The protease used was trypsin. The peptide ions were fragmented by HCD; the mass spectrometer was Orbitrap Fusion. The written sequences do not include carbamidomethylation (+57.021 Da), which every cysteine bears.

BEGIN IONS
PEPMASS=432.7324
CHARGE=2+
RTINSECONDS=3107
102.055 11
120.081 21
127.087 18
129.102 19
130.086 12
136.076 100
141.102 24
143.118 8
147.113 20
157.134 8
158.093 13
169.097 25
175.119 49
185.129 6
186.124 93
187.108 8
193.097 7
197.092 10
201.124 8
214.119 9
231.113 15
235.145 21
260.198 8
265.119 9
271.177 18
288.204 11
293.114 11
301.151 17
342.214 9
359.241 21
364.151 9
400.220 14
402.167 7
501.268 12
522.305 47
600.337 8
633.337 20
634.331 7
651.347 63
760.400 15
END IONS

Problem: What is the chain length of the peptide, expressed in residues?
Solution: Residues: 7.

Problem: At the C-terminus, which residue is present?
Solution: Arginine, R.

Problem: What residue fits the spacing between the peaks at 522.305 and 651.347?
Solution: With a residue mass of 129.043, glutamate (E) matches the gap of 129.042.

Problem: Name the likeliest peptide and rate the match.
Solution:
#1 NVEYALR (99%)

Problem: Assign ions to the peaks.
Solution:
136.076 imm. Y
186.124 a(2)
651.347 y(5)
175.119 y(1)
522.305 y(4)
359.241 y(3)
633.337 y(5)-H2O
271.177 y(2)-NH3
158.093 y(1)-NH3
288.204 y(2)
102.055 imm. E
293.114 internal EY
197.092 b(2)-NH3
214.119 b(2)
265.119 internal EY-CO
364.151 internal EYA
342.214 y(3)-NH3
157.134 internal AL-CO
185.129 internal AL

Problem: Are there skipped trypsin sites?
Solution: It has none.

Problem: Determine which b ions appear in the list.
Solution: b2.

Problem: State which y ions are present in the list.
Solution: y1, y2, y3, y4 and y5.

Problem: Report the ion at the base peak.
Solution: m/z 136.076 is imm. Y: the immonium ion of tyrosine.